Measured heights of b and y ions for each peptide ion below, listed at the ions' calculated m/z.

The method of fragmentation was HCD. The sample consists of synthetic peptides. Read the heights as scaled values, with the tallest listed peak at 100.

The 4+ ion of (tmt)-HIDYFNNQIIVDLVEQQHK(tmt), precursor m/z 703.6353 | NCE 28
298.1737;5%(b3++) 367.2291;3%(b1)
376.2757;9%(y1) 379.7054;8%(b4++)
385.2296;2%(y4++) 449.7508;7%(y5++)
453.2396;5%(b5++) 480.3132;4%(b2)
499.2850;6%(y6++) 510.2610;14%(b6++)
513.3347;12%(y2) 555.8271;10%(y7++)
567.2825;25%(b7++) 595.3401;11%(b3)
613.3406;28%(y8++) 631.3118;55%(b8++)
636.3564;2%(y14+++) 641.3932;5%(y3)
662.8748;56%(y9++) 687.8538;15%(b9++)
719.4168;100%(y10++) 744.3959;2%(b10++)
758.4034;13%(b4) 769.4518;5%(y4)
775.9588;41%(y11++) 839.9881;7%(y12++)
897.0096;3%(y13++) 898.4944;8%(y5)
905.4719;10%(b5) 954.0310;1%(y14++)
997.5628;3%(y6) 1019.5148;7%(b6)
1133.5577;4%(b7) 1225.6738;2%(y8)
1261.6163;3%(b8) 1374.7003;1%(b9)

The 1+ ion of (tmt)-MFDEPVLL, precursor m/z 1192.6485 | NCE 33
245.1860;3%(y2) 361.2107;24%(b1)
441.3072;3%(y4) 508.2791;14%(b2)
623.3060;100%(b3) 752.3486;64%(b4)
849.4014;18%(b5) 948.4698;28%(b6)
1061.5538;15%(b7)

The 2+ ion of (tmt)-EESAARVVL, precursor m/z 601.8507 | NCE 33
132.1019;5%(y1) 231.1703;23%(y2)
359.2128;23%(b1) 437.2350;100%(b6++)
486.7692;41%(b7++) 488.2554;32%(b2)
536.3034;92%(b8++) 557.3770;4%(y5)
575.2874;15%(b3) 628.4141;6%(y6)
646.3245;46%(b4) 715.4461;26%(y7)
717.3616;14%(b5) 844.4887;25%(y8)

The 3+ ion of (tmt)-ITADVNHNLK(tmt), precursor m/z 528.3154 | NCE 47
343.2543;37%(b1) 370.7345;3%(y4++)
376.2757;60%(y1) 444.3019;23%(b2)
489.3598;34%(y2) 490.7718;2%(b7++)
515.3391;15%(b3) 603.4027;26%(y3)
630.3660;100%(b4) 729.4344;13%(b5)
740.4617;2%(y4) 843.4774;12%(b6)